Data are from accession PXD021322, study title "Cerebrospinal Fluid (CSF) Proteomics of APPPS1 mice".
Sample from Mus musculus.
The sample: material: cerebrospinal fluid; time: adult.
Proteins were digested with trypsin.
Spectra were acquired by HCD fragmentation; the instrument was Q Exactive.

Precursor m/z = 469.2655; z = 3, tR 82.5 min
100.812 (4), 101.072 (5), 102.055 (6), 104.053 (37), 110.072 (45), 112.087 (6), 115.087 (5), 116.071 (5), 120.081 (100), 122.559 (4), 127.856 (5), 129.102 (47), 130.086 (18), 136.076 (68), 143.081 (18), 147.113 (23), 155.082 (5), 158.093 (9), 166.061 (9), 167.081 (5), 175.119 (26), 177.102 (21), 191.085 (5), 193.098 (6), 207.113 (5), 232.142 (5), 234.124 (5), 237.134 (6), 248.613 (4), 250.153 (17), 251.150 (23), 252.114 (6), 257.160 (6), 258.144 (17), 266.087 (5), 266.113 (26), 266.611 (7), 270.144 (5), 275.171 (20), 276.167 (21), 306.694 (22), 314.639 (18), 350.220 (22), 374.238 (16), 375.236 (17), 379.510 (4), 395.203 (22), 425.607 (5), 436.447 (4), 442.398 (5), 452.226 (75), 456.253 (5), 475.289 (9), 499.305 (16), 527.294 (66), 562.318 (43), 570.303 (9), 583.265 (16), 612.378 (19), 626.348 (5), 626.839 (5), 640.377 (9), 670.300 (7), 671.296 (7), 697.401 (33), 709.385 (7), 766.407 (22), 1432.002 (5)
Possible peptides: {"ADRLAIGFSTVQK": "99%"}
Formula: C62H104N18O19 | Calculated mass: 1404.7725 Da | Precursor error: +1.5 ppm | Bonds covered: 9 of 12 | Source protein: Neurexin-1 (Nrxn1, Q9CS84) | Organism: Mus musculus | Order taken from the database: A1-L4
Explained peaks: y1 = 147.113, y2 = 275.171, y3 = 374.238, y4 = 475.289, y5 = 562.318, y6 = 709.385, y7 = 766.407, b4 = 456.253, b5 = 527.294, b6 = 640.377, b7 = 697.401, y1-H2O = 129.102, y1-NH3 = 130.086, y2-H2O = 257.160, y2-NH3 = 258.144, a6 = 612.378, imm. Q = 101.072, imm. R-NH3 = 112.087, imm. F = 120.081